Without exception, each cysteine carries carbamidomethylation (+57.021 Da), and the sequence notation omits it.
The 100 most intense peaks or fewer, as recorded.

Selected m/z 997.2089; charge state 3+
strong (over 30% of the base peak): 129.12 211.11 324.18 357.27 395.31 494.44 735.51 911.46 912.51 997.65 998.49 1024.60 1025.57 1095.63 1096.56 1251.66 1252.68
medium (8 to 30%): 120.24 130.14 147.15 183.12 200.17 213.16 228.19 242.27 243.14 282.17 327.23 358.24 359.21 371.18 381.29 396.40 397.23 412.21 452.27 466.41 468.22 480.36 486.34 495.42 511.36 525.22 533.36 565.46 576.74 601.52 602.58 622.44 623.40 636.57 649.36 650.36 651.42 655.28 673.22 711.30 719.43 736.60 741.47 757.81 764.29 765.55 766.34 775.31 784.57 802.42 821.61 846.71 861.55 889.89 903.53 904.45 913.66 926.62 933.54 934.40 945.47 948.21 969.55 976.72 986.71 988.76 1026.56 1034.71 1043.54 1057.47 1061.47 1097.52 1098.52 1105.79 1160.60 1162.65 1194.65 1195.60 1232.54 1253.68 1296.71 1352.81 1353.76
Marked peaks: 147.15 (y1) | 357.27 (y3) | 486.34 (y4) | 649.36 (y5) | 764.29 (y6) | 911.46 (y7) | 1024.60 (y8) | 1095.63 (y9) | 1194.65 (y10) | 1251.66 (y11) | 1352.81 (y12) | 452.27 (b4) | 565.46 (b5) | 735.51 (b7) | 933.54 (b9) | 1034.71 (b10) | 1105.79 (b11) | 948.21 (b20²⁺) | 129.12 (y1-H2O) | 242.27 (b2 or y2-H2O) | 120.24 (imm(F)) | 358.24 (y3 13C) | 736.60 (b7 13C) | 912.51 (y7 13C) | 1025.57 (y8 13C) | 1096.56 (y9 13C) | 1195.60 (y10 13C) | 1353.76 (y12 13C)
Leading candidate: LKPLIAVPTTAGTGSETTGVAIFDYEPLK
Confidence: high
Other candidates: n/a
Modified residues: none
Calculated monoisotopic mass: 2988.6060 Da
Mass error: -0.4 ppm
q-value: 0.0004
Source protein: hydroxyacid-oxoacid transhydrogenase (A0A913XTG6)
Position in protein: 185-213
Measured neutral mass: 2988.605 Da
Residues whose order the peaks leave open: L1-L4, A6-V7, P8-T9, G12-T17, P27-L28

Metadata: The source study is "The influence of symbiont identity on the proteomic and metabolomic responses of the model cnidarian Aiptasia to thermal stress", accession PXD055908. Derived from Exaiptasia diaphana. Conditions of this sample: material: host tissue fraction (symbionts removed). Digestion: trypsin. The instrument in this experiment was Orbitrap Fusion Lumos; ions were fragmented by HCD. Low-resolution MS/MS; allow 0.5 m/z on fragment masses.